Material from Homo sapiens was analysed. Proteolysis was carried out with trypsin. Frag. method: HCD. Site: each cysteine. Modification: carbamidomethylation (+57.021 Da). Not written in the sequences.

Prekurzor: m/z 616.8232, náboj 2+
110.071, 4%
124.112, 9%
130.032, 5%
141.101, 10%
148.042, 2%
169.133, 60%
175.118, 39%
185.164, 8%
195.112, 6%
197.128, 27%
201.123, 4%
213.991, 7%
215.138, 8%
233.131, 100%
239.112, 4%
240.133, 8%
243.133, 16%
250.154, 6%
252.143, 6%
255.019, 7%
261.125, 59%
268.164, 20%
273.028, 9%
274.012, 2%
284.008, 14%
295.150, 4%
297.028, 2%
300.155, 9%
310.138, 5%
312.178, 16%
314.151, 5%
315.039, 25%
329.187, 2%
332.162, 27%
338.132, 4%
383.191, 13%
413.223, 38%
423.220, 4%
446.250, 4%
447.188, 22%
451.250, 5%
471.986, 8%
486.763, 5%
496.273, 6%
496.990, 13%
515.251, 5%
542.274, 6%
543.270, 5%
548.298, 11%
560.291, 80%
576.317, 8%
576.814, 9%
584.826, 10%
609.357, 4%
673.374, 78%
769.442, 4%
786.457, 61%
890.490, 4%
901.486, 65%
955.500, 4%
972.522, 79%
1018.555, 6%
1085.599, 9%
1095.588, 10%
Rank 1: M(+15.99)LADLLFTHR
Estimated probability: 99%
Runners-up: none
Elemental formula: C55H89N15O15S
Theoretical neutral mass: 1231.6383 Da
Precursor error: -5.3 ppm
Share of listed intensity explained: 72%
Source protein: Olfactory receptor 10H3 (OR10H3, O60404)
Organism: Homo sapiens
Observed mass: 1231.632 Da
Annotation: imm H = 110.071 | y_1 = 175.118 | b_2-CH4SO = 197.128 | a_2 = 233.131 | TH internal = 239.112 | b_2 = 261.125 | b_3-CH4SO = 268.164 | y_2-NH3 = 295.150 | LAD internal = 300.155 | y_2 = 312.178 | b_3-H2O = 314.151 | b_3 = 332.162 | b_4-CH4SO = 383.191 | y_3 = 413.223 | b_4 = 447.188 | y_7²⁺ = 451.250 | y_8²⁺ = 486.763 | b_5-CH4SO = 496.273 | y_4-NH3 = 543.270 | y_4 = 560.291 | prec-CH4SO²⁺ = 584.826 | b_6-CH4SO = 609.357 | y_5 = 673.374 | y_6 = 786.457 | y_7 = 901.486 | y_8-NH3 = 955.500 | y_8 = 972.522 | y_9 = 1085.599